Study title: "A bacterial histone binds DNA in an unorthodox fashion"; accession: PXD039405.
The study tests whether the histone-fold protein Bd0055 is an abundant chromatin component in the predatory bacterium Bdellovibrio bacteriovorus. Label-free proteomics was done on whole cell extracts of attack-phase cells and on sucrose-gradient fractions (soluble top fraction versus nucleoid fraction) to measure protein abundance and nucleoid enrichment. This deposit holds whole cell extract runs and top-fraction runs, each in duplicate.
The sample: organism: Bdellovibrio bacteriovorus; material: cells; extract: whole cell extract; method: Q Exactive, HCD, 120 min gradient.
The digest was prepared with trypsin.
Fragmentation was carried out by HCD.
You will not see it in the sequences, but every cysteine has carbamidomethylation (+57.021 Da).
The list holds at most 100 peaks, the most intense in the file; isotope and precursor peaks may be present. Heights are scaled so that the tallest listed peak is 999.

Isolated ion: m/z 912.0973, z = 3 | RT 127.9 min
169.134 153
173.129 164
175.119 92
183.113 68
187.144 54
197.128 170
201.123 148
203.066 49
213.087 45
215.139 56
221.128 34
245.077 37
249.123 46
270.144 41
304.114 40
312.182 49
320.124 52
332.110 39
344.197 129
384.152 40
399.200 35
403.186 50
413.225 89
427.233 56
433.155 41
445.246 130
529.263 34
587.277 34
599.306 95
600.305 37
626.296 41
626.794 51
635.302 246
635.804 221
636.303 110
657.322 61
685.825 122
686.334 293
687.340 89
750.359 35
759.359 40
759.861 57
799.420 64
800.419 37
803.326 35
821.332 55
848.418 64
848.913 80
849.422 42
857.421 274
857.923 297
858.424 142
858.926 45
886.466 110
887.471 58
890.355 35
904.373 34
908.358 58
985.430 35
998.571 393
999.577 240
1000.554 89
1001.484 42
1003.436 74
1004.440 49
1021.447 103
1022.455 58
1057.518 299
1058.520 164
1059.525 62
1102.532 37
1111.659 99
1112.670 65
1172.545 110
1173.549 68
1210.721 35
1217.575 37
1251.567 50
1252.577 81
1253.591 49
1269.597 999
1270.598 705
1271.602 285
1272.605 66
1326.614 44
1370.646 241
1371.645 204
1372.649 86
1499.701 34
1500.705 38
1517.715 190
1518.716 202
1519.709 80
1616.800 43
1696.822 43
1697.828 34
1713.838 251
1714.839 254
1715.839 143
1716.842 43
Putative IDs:
1. VTSDEGFDGLPVFTPDGNSLSWTHR (0.99)
Calculated monoisotopic mass: 2733.2671 Da
Mass error: +1.1 ppm
Matched intensity: 85%
Bonds covered: 16 of 24
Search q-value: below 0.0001
Organism: Bdellovibrio bacteriovorus
Residues whose order the peaks leave open: V1-T2, S3-D4, E5-G9, G17-S19
Peaks accounted for: [(169.134, "PV-28 internal"), (173.129, "a2"), (175.119, "y1"), (183.113, "b2-18"), (197.128, "PV internal"), (201.123, "b2"), (203.066, "SD internal"), (213.087, "PD internal"), (221.128, "FT-28 internal"), (245.077, "DE internal"), (249.123, "FT internal"), (270.144, "b3-18"), (304.114, "TSD internal"), (312.182, "y2"), (320.124, "GFD internal"), (332.110, "SDE internal"), (344.197, "PVF internal"), (384.152, "PDGN internal"), (403.186, "b4"), (413.225, "y3"), (433.155, "TSDE internal"), (445.246, "PVFT internal"), (529.263, "y9^2"), (599.306, "y4"), (600.305, "y4 M+1"), (626.296, "y11-18^2"), (626.794, "y11-17^2"), (635.302, "y11^2"), (635.804, "y11^2 M+1"), (636.303, "y11^2 M+2"), (657.322, "PVFTPD internal"), (685.825, "y12^2"), (686.334, "y5"), (687.340, "y5 M+1"), (750.359, "y13-18^2"), (759.359, "y13^2"), (759.861, "y13^2 M+1"), (799.420, "y6"), (800.419, "y6 M+1"), (848.418, "y15-18^2"), (848.913, "y15-17^2"), (849.422, "y15-17^2 M+1"), (857.421, "y15^2"), (857.923, "y15^2 M+1"), (858.424, "y15^2 M+2"), (858.926, "y15^2 M+3"), (890.355, "b9-18"), (908.358, "b9"), (1003.436, "b10-18"), (1004.440, "b10-18 M+1"), (1021.447, "b10"), (1022.455, "b10 M+1"), (1057.518, "y9"), (1058.520, "y9 M+1"), (1059.525, "y9 M+2"), (1172.545, "y10"), (1173.549, "y10 M+1"), (1217.575, "b12"), (1252.577, "y11-17"), (1253.591, "y11-17 M+1"), (1269.597, "y11"), (1270.598, "y11 M+1"), (1271.602, "y11 M+2"), (1272.605, "y11 M+3"), (1370.646, "y12"), (1371.645, "y12 M+1"), (1372.649, "y12 M+2"), (1499.701, "y13-18"), (1500.705, "y13-18 M+1"), (1517.715, "y13"), (1518.716, "y13 M+1"), (1519.709, "y13 M+2"), (1616.800, "y14"), (1696.822, "y15-17"), (1697.828, "y15-17 M+1"), (1713.838, "y15"), (1714.839, "y15 M+1"), (1715.839, "y15 M+2"), (1716.842, "y15 M+3")]